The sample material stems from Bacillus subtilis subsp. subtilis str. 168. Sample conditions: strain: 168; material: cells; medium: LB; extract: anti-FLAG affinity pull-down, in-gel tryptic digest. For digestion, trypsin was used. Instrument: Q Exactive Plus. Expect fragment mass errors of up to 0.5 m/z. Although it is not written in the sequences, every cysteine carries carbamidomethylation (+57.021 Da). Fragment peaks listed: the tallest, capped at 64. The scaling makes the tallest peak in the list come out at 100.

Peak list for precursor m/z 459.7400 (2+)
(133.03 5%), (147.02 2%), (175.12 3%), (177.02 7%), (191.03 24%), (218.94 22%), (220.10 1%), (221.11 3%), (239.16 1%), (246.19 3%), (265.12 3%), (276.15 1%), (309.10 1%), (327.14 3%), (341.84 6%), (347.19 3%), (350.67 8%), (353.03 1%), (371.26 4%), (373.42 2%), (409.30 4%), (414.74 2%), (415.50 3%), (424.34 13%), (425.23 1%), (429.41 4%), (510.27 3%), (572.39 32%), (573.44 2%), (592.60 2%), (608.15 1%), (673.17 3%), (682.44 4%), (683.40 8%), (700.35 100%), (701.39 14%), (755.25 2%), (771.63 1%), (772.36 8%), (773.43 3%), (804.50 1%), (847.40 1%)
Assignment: AFQYYVK
Confidence: 0.99
Error: +0.8 ppm; Explained intensity: 81%; Bond coverage: 6 of 6; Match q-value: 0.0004; Protein match: Endolytic murein transglycosylase (mltG, O34758); Position in protein: 78-84; Organism: Bacillus subtilis; Residues whose order the peaks leave open: none
Interpreted peaks: 147.02: y1, 246.19: y2, 409.30: y3, 572.39: y4, 700.35: y5, 350.67: y5^2, 424.34: y6^2, 218.94: b2, 347.19: b3, 510.27: b4, 673.17: b5, 772.36: b6, 682.44: y5-H2O, 683.40: y5-NH3, 191.03: a2, 573.44: y4 13C, 701.39: y5 13C, 773.43: b6 13C